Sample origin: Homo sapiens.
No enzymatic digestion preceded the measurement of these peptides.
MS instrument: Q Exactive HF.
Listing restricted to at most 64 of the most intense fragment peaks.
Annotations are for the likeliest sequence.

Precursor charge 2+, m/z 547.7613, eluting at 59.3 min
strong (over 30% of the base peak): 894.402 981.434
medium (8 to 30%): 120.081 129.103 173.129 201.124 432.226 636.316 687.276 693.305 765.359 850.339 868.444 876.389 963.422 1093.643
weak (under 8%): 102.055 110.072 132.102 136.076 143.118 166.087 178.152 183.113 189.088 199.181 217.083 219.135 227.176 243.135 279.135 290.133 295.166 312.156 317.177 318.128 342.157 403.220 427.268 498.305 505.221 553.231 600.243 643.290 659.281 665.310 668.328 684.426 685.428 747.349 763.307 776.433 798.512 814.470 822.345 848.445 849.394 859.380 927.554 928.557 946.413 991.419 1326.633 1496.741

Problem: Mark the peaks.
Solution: 102.055 [imm. E]; 110.072 [imm. H]; 120.081 [imm. F]; 132.102 [y1]; 136.076 [imm. Y]; 173.129 [a2]; 183.113 [b2-H2O]; 189.088 [SE-CO internal]; 201.124 [b2]; 217.083 [SE internal]; 295.166 [y2]; 312.156 [b3-H2O]; 342.157 [GFH internal]; 432.226 [y3]; 505.221 [GFHY internal]; 636.316 [y5]; 747.349 [y6-H2O]; 765.359 [y6]; 876.389 [y7-H2O]; 894.402 [y7]; 963.422 [b8]; 981.434 [y8]

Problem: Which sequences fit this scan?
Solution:
- ISEEGFHYL [99%]

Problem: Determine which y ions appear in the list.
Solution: y1, y2, y3, y5, y6, y7 and y8.

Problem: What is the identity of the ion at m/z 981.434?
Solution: mz=981.434; ion=y8; description=the last 8 residues (SEEGFHYL), charge 1+